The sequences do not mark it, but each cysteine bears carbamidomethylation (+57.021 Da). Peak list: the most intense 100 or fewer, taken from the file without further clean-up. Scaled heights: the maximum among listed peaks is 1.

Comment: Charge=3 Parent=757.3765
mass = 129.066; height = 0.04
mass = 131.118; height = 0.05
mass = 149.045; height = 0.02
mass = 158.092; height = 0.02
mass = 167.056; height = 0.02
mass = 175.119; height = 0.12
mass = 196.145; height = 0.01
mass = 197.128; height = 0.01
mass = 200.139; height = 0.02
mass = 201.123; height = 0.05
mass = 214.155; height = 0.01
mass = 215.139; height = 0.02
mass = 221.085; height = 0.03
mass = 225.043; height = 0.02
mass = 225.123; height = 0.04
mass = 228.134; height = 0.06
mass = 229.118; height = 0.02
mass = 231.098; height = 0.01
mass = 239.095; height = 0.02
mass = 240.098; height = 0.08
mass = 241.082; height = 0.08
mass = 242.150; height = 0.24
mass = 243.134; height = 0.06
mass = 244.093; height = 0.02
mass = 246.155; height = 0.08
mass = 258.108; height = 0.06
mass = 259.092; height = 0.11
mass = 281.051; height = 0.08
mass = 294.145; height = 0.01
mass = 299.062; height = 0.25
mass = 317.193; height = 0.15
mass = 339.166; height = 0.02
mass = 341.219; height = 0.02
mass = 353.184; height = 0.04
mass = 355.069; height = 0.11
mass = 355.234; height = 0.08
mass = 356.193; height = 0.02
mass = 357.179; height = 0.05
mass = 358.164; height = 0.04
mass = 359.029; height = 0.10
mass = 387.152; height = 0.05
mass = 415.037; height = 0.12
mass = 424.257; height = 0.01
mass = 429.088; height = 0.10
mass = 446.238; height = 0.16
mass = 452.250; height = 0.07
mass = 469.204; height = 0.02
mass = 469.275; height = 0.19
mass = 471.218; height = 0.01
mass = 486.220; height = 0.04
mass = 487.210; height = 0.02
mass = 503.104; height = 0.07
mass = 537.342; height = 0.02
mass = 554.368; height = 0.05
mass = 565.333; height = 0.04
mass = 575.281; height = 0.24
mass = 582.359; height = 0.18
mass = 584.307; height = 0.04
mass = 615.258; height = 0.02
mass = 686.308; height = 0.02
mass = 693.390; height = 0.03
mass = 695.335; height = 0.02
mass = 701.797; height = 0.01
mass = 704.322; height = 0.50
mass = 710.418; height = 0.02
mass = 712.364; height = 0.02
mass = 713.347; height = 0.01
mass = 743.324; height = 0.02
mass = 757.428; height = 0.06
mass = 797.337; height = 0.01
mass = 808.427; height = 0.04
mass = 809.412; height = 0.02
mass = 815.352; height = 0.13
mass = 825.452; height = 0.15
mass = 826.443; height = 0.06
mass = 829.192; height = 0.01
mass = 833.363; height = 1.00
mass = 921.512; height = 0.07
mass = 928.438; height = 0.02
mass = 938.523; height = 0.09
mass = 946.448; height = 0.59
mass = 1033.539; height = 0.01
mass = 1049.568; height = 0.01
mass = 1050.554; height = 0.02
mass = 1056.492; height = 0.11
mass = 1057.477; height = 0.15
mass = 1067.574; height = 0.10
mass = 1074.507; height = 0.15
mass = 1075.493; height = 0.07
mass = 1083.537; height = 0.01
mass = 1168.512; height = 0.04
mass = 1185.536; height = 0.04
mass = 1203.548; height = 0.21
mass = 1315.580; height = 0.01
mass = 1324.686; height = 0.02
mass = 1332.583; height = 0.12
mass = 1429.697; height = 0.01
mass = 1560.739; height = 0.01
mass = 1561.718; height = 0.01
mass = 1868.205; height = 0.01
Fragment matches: 175.119 = y1 +R, 246.155 = y2 +A, 317.193 = y3 +A, 446.238 = y4 +E, 575.281 = y5 +E, 704.322 = y6 +E, 833.363 = y7 +E, 946.448 = y8 +L, 1074.507 = y9 +Q, 1203.548 = y10 +E, 1332.583 = y11 +E, 242.150 = b2 +LQ, 355.234 = b3 +L, 469.275 = b4 +N, 582.359 = b5 +I, 710.418 = b6 +Q, 825.452 = b7 +D, 938.523 = b8 +L, 1067.574 = b9 +E, 1324.686 = b11 +EQ, 158.092 = y1-NH3, 686.308 = y6-H2O, 815.352 = y7-H2O, 928.438 = y8-H2O, 1056.492 = y9-H2O, 1057.477 = y9-NH3, 1185.536 = y10-H2O, 1315.580 = y11-NH3, 225.123 = b2-NH3, 452.250 = b4-NH3, 565.333 = b5-NH3, 693.390 = b6-NH3, 808.427 = b7-NH3, 921.512 = b8-NH3, 1049.568 = b9-H2O, 1050.554 = b9-NH3, 214.155 = a2, 554.368 = a5, 200.139 = internal-LN-CO, 201.123 = internal-DL-CO, 215.139 = internal-LE-CO, 228.134 = internal-LN, 229.118 = internal-DL, 231.098 = internal-EE-CO, 240.098 = internal-EQ-H2O, 241.082 = internal-EE-H2O, 243.134 = internal-LE, 244.093 = internal-QD, 258.108 = internal-EQ, 259.092 = internal-EE, 341.219 = internal-LNI, 356.193 = internal-QLN, 357.179 = internal-IQD, 358.164 = internal-DLE, 387.152 = internal-EEQ, 471.218 = internal-NIQD, 486.220 = internal-QDLE
Proposed sequence: LQLNIQDLEEQLEEEEAAR
Match confidence: firm
Modifications: none
Elemental formula: C95H156N26O38
Theoretical neutral mass: 2269.1074 Da
Share of listed intensity explained: 78%
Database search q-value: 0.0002
Order taken from the database: L1-Q2

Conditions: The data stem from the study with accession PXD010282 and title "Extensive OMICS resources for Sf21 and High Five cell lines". Organisms in this study: Spodoptera frugiperda and Trichoplusia ni. Recorded for this sample: strain: High Five; material: cells; extract: tryptic peptides, high pH reversed-phase prefractionated; method: MaxQuant Andromeda peak list, HCD FTMS. Digestion protease: trypsin. The peak lists were processed by MaxQuant, which moves fragments of known charge to their 1+ m/z.